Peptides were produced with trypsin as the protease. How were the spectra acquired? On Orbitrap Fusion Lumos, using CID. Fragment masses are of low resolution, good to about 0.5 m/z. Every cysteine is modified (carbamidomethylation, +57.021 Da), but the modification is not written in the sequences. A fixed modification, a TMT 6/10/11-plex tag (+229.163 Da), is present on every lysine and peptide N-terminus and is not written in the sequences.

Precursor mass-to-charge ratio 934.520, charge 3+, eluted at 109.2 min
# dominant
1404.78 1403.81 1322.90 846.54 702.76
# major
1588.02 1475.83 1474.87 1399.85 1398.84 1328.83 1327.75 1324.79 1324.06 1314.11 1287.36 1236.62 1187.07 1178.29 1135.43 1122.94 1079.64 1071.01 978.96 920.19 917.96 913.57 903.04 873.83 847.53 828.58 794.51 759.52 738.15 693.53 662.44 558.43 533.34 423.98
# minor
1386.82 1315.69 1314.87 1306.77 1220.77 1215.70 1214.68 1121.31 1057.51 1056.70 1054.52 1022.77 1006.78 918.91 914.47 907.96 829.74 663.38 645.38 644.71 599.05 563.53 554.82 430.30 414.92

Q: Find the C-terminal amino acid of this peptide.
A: That is arginine (R).

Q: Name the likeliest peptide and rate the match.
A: TVQSNSPISALAPTGKEEGLSTR
ID confidence: near certain, 99%

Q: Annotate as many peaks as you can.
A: 423.98: b6^2+, 430.30: b2, 533.34: y5, 558.43: b3, 645.38: b4, 662.44: y6, 693.53: y11-18^2+, 702.76: y11^2+, 738.15: y12^2+, 759.52: b5, 794.51: y13^2+, 828.58: b6-18, 846.54: b6, 847.53: b6 13C, 873.83: y15^2+, 978.96: y17^2+, 1056.70: b8, 1122.94: y20^2+, 1135.43: b18^2+, 1187.07: y21^2+, 1214.68: b10, 1236.62: y22^2+, 1306.77: y10, 1327.75: b11, 1328.83: b11 13C, 1386.82: y11-17, 1398.84: b12, 1399.85: b12 13C, 1403.81: y11, 1404.78: y11 13C, 1474.87: y12, 1475.83: y12 13C, 1588.02: y13

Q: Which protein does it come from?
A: Vesicle-associated membrane protein-associated protein B/C (VAPB, O95292), residues 201 to 223.

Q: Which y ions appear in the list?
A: y5, y6, y10, y11, y12, y13, y15, y17, y20, y21 and y22.